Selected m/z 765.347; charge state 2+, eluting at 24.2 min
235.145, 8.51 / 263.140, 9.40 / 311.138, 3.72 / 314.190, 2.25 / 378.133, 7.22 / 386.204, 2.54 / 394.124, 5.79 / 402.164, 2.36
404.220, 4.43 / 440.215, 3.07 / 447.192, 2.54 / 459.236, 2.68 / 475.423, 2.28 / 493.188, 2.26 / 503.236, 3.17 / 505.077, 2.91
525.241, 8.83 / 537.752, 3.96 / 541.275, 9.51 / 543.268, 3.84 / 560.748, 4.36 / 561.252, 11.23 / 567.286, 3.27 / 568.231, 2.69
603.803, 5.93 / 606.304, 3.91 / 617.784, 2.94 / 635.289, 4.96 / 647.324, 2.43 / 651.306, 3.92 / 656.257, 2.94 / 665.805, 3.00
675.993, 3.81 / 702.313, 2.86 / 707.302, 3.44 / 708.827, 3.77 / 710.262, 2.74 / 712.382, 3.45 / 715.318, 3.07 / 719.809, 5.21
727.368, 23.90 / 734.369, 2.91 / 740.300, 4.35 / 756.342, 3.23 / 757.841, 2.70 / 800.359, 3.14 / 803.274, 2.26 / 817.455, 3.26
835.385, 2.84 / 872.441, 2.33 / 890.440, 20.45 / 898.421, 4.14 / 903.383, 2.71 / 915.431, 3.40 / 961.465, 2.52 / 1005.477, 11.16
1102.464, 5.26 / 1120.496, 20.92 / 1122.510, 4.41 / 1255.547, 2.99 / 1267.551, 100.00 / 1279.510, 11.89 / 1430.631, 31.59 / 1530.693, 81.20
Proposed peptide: VYFN[Deamidated]DYSVHQEK
Estimated confidence: 99%
Modified residues: deamidation on N4
Theoretical neutral mass: 1528.6834 Da
Backbone bonds with an ion: 8 of 11
Observed mass: 1528.679 Da
Annotated peaks:
* 1267.551 = y10+
* 1430.631 = y11+
* 727.368 = y6+
* 1120.496 = y9+
* 890.440 = y7+
* 1005.477 = y8+
* 541.275 = y4+
* 263.140 = b2+
* 525.241 = b4+
* 235.145 = a2+
* 378.133 = int(FN[Deamidated]D)
* 394.124 = int(N[Deamidated]DY)
* 1102.464 = y9-H2O+
* 404.220 = y3+
* 560.748 = y9++
* 311.138 = int(YF)
* 707.302 = y11-NH3++
* 756.342 = prec-H2O++
* 503.236 = y8++
* 386.204 = y3-H2O+
* 872.441 = y7-H2O+

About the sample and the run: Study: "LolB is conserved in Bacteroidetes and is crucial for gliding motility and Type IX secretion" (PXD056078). The sample is from Flavobacterium johnsoniae. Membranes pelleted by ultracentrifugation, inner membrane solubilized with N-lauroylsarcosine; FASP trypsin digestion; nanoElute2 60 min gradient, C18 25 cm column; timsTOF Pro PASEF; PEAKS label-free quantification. Digestion: trypsin. The measurements were made on timsTOF Pro.